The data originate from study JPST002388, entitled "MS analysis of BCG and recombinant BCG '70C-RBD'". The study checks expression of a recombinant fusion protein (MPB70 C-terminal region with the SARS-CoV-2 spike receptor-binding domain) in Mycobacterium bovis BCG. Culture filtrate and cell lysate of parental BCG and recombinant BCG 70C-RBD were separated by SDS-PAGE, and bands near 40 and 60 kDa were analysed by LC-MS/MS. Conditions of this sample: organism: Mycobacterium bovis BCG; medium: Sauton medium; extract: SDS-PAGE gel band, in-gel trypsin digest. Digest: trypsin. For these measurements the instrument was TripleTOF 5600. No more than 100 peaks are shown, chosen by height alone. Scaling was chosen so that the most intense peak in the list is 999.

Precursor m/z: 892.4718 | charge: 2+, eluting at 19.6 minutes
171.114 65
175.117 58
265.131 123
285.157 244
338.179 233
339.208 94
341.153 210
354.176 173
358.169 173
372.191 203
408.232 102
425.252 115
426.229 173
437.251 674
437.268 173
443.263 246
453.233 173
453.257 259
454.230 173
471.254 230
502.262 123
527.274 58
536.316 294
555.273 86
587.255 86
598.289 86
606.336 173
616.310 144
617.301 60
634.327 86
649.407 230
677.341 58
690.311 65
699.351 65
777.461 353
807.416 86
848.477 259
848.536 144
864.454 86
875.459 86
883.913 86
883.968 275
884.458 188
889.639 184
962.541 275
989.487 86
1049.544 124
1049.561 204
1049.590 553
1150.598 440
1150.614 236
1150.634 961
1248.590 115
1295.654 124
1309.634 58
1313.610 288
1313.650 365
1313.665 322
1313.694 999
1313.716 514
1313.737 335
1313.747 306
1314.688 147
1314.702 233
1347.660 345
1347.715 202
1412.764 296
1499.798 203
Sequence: LGNSVYTSNAQLVVYR
Assignment confidence: very high
Share of listed intensity explained: 43% | Bonds covered: 13 of 15 | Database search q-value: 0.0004
Ion assignments:
171.114  b2
175.117  y1
285.157  b3
338.179  y2
354.176  b4-18
372.191  b4
437.251  y3
443.263  a5
454.230  b5-17
471.254  b5
536.316  y4
616.310  b6-18
617.301  b6-17
634.327  b6
649.407  y5
777.461  y6
807.416  y14^2
883.968  precursor-17^2
962.541  y8
989.487  b10-18
1049.561  y9
1150.614  y10
1295.654  y11-18
1313.694  y11
1347.715  b13
1412.764  y12
1499.798  y13